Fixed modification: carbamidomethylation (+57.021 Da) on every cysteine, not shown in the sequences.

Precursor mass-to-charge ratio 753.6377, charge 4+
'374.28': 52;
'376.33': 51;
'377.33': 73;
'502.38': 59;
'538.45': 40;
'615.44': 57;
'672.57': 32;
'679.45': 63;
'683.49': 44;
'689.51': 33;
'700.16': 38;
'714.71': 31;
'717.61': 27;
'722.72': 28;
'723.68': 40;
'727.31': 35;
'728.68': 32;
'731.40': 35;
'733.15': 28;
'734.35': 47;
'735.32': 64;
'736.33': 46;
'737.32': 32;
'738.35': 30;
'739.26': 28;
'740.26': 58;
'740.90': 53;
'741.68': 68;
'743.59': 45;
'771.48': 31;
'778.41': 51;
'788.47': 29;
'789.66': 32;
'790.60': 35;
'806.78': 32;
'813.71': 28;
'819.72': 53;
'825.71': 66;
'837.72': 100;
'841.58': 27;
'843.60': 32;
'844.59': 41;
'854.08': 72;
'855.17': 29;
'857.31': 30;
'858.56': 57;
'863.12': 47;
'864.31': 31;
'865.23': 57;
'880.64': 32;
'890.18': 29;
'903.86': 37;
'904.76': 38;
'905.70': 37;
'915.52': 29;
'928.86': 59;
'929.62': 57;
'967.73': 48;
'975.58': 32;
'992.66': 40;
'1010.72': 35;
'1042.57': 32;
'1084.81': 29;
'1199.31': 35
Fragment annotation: 374.28: y3+ +AQR; 502.38: y4+ +Q; 615.44: y5+ +L; 743.59: y6+ +Q; 844.59: y7+ +T; 915.52: y8+ +A; 740.90: y13++; 825.71: y22+++; 538.45: b5+; 837.72: b16++; 967.73: b18++ +ME; 1084.81: b20++ +YA; 1199.31: b22++ +TQ; 857.31: y23-H2O+++
Peptide matches:
  LLVVIGPCSIHDLNAAMEYATQLQAQR - almost certain, 99%
Mods: only the fixed ones; Calculated monoisotopic mass: 3010.5368 Da; Backbone bonds with an ion: 10 of 26; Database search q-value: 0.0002; Neutral mass: 3010.522 Da; Order taken from the database: L1-I5, G6-N14, M17-E18, A25-R27

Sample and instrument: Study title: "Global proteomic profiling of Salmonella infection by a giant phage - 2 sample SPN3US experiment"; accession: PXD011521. Digestion of the proteins employed trypsin. Data acquired on LTQ Orbitrap Velos. Fragment m/z values are accurate only to about 0.5.